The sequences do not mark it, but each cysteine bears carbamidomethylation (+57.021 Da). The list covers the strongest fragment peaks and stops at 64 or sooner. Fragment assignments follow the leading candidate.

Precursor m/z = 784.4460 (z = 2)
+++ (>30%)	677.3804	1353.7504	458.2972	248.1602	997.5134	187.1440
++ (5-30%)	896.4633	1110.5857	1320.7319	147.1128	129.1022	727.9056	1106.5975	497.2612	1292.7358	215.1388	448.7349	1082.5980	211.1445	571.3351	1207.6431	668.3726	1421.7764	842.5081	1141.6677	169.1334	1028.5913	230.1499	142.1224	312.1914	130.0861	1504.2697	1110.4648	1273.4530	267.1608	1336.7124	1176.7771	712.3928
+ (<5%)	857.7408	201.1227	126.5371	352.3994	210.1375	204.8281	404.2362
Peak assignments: [(147.1128, "y1"), (248.1602, "y2"), (458.2972, "y4"), (842.5081, "y7"), (1028.5913, "y8"), (1141.6677, "y9"), (571.3351, "y9(2+)"), (1353.7504, "y11"), (677.3804, "y11(2+)"), (727.9056, "y12(2+)"), (215.1388, "b2"), (312.1914, "b3"), (997.5134, "b8"), (1110.5857, "b9"), (1207.6431, "b10"), (1320.7319, "b11"), (1421.7764, "b12"), (129.1022, "y1-18"), (130.0861, "y1-17"), (230.1499, "y2-18"), (1336.7124, "y11-17"), (668.3726, "y11-18(2+)"), (187.1440, "a2"), (1082.5980, "a9"), (1292.7358, "a11"), (211.1445, "internal IP")]
Candidate: LTPDLWRDIPLTK - confident
Mods: none | Chemical formula: C73H118N18O20 | Precursor mass error: +0.3 ppm | Explained intensity: 78% | Bonds covered: 11 of 12 | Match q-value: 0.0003 | Taxon: Trichoplusia ni | Precursor neutral mass: 1566.877 Da | Termini: one end was not made by the enzyme

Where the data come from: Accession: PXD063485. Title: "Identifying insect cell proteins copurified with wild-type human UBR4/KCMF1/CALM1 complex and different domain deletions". This one is from Trichoplusia ni. Recorded for this sample: strain: High Five cells; material: purified recombinant human UBR4/KCMF1/CALM1 complex with copurified insect proteins; extract: HisTrap affinity and size-exclusion purification. Digestion of the proteins employed trypsin. Instrument and fragmentation method: Orbitrap Exploris 480, HCD.